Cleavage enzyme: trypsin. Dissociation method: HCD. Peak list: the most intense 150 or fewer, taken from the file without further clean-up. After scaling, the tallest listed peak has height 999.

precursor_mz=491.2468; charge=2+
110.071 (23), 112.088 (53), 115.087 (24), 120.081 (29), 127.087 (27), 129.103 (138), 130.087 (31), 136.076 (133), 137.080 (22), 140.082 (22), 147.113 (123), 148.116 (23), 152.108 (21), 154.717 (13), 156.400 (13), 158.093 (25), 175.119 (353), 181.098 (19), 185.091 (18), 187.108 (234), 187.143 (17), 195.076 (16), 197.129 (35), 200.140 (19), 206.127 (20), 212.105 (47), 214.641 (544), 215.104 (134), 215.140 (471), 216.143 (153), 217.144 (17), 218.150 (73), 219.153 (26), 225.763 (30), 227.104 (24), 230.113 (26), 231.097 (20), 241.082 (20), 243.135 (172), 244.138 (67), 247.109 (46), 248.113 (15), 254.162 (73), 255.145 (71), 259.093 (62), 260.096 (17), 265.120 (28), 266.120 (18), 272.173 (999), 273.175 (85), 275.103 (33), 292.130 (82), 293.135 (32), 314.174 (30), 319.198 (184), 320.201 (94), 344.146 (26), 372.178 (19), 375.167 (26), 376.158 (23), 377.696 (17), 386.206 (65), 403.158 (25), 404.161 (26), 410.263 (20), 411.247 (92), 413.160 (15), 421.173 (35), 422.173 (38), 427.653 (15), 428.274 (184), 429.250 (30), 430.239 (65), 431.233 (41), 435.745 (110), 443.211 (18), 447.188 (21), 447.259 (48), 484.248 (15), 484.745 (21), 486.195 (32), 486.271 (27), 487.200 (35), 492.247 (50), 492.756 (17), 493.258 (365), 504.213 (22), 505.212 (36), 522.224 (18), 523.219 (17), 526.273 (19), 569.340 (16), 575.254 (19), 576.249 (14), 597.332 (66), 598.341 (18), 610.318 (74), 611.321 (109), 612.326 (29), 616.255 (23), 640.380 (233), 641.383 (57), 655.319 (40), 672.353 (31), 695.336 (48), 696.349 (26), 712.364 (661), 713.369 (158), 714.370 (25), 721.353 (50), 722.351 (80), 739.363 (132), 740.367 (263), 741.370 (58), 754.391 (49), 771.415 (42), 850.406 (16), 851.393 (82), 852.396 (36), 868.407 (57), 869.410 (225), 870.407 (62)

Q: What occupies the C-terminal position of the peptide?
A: Lysine, K.

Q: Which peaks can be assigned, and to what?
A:
129.103,y1-H2O
130.087,y1-NH3
136.076,Y immonium
137.080,Y immonium 13C
147.113,y1
148.116,y1 13C
200.140,y2-H2O
218.150,y2
219.153,y2 13C
243.135,b2
244.138,b2 13C
319.198,y3
372.178,b3
429.250,y4-H2O
447.259,y4
610.318,y5
721.353,y6-H2O
739.363,y6
868.407,y7

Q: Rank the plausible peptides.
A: LEEYQTAK
Probability correct: 0.99

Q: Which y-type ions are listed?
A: y1, y2, y3, y4, y5, y6 and y7.

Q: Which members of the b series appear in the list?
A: b2 and b3.

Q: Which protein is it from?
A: Protein SGT1 homolog (A0A3B6GRW0), residues 87 to 94; it is shared, with other genes numbering 9.